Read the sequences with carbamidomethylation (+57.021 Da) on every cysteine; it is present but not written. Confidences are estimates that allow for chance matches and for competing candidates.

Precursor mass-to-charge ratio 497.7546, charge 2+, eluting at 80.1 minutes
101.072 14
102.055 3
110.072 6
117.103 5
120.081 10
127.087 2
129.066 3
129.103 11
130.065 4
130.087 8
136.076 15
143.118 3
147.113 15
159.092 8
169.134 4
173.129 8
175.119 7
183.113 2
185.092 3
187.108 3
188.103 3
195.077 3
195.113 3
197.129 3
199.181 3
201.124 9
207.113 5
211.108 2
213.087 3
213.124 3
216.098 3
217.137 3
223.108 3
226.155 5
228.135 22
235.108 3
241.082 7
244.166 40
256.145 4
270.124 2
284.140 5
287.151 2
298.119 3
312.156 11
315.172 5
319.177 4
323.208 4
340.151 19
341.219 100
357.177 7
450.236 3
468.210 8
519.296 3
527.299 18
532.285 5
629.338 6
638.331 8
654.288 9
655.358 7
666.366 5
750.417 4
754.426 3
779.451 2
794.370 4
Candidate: (-17.03)-QEVQWPPK
Assignment confidence: 99%
Formula: C47H67N11O13
Monoisotopic mass: 993.4920 Da
Intensity explained: 67%
Bond coverage: 6 of 7
From protein: Involucrin (IVL, P07476)
Location: 576-583
Species: Homo sapiens
Peak labels:
101.072 imm. Q
102.055 imm. E
129.103 y(1)-H2O
130.087 y(1)-NH3
147.113 y(1)
159.092 imm. W
195.113 internal PP
213.087 a(2)
226.155 y(2)-H2O
228.135 internal VQ
241.082 b(2)
244.166 y(2)
256.145 internal WP-CO
284.140 internal WP
312.156 a(3)
323.208 y(3)-H2O
340.151 b(3)
341.219 y(3)
357.177 internal EVQ
468.210 b(4)
527.299 y(4)
638.331 y(5)-NH3
654.288 b(5)
655.358 y(5)
754.426 y(6)

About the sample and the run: The sample was obtained from Homo sapiens. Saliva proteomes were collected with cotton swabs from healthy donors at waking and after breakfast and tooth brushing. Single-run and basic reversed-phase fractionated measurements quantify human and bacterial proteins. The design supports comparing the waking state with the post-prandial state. The sample: material: saliva; clinical group: healthy; fraction: 3. Cleavage enzyme: trypsin. Precursor fragmentation: HCD.